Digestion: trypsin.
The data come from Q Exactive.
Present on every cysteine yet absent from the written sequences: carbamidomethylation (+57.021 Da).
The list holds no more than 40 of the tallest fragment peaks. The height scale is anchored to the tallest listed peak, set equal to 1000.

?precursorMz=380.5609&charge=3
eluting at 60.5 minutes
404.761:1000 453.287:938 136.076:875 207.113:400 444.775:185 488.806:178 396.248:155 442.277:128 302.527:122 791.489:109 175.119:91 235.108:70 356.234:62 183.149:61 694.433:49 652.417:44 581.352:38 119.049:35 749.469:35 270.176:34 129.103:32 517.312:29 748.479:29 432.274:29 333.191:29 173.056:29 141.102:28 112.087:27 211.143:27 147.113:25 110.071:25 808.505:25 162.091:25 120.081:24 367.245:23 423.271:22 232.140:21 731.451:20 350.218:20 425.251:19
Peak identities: y1 +R = 175.119, y2 +G = 232.140, y4 +PI = 442.277, y6^2 +IR = 356.234, y7^2 +P = 404.761, y7^3 = 270.176, y8^2 +P = 453.287, y8^3 = 302.527, y9^2 +A = 488.806, b2 +YA = 235.108, y4-17 = 425.251, y5-17 = 581.352, y6-17 = 694.433, y7-17 = 791.489, y7-17^2 = 396.248, y8-17^2 = 444.775, a2 = 207.113, PI-28 internal = 183.149, PI internal = 211.143, PIR internal = 367.245, immonium R-17 = 112.087, immonium Y = 136.076
Leading candidate: YAPPIRPIGR
Posterior probability: 0.99
Modifications: none | Chemical formula: C53H86N16O12 | Error: -0.2 ppm | Intensity explained: 90% | Bonds covered: 7 of 9 | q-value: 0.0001 | Measured neutral mass: 1138.661 Da | Order not fixed by the main ion series: I5-R6, P7-I8